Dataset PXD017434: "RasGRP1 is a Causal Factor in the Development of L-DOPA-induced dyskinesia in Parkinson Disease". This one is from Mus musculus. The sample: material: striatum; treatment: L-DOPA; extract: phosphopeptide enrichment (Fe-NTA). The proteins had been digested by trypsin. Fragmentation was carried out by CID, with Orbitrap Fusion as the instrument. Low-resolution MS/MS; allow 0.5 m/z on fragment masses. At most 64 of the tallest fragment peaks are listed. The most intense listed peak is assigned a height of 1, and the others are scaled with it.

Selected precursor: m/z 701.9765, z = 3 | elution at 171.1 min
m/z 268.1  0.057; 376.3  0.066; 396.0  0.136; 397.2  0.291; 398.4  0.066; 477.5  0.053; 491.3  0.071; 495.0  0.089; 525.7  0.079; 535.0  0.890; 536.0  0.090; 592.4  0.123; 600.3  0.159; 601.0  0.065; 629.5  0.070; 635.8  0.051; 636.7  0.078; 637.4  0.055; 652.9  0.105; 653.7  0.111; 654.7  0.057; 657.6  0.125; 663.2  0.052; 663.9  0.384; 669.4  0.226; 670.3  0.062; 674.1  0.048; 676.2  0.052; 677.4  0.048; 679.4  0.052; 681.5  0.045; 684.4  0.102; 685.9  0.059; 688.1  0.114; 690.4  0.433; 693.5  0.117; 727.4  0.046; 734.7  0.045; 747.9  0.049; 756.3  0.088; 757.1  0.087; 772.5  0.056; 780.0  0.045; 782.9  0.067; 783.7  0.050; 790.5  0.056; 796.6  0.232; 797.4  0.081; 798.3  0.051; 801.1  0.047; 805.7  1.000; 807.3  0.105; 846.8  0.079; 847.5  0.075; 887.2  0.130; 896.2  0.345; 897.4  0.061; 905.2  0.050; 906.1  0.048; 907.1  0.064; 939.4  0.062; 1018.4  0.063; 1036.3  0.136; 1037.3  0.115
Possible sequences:
* (ac)-SALT(ph)PPTDMPT(ph)PTTDK(tmt) (medium, 75%)
* (ac)-S(ph)ALTPPTDMPT(ph)PTTDK(tmt) (very low, 20%)
* (ac)-SALTPPT(ph)DMPT(ph)PTTDK(tmt) (very low, 5%)
Ion assignments (best match):
- 376.3: y1
- 396.0: y5 2+ or b7 2+
- 397.2: b4-H3PO4
- 398.4: b4-H3PO4 iso1
- 491.3: y2
- 495.0: b4
- 535.0: y7 2+
- 592.4: y3
- 600.3: y8 2+
- 669.4: precursor-H3PO4 3+
- 693.5: y4
- 796.6: y12-H2O 2+
- 805.7: y12 2+
- 807.3: b14 2+ or b8-H3PO4
- 896.2: y13 2+
- 1036.3: b9
- 1037.3: b9 iso1